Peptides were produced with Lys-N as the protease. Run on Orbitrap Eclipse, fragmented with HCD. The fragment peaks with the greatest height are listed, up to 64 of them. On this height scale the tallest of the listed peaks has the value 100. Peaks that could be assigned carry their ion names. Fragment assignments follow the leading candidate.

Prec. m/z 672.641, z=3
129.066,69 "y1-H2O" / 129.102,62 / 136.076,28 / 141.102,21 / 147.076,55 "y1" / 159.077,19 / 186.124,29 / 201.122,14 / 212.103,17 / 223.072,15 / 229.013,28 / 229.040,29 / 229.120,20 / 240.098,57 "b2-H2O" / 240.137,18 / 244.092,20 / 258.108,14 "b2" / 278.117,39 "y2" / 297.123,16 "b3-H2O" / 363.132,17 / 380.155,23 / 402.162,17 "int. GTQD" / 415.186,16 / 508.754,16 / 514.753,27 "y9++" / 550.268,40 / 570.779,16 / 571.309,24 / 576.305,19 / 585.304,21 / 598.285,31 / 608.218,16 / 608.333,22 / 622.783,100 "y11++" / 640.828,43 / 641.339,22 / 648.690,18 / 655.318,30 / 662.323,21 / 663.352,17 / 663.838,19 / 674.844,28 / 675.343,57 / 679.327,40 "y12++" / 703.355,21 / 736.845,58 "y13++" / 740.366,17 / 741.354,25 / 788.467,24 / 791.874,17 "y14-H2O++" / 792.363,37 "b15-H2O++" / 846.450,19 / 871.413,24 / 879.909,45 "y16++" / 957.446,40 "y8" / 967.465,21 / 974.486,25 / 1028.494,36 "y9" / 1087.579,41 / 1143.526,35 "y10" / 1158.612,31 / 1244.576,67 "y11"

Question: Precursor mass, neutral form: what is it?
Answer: First m/z − 1.00728, then × 3: 2014.901 Da.

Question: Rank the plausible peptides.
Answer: {"EQGTQDITDASERGLHMQ": 0.99}

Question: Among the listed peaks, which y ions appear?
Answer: y1, y2, y8, y9, y10, y11, y12, y13 and y16.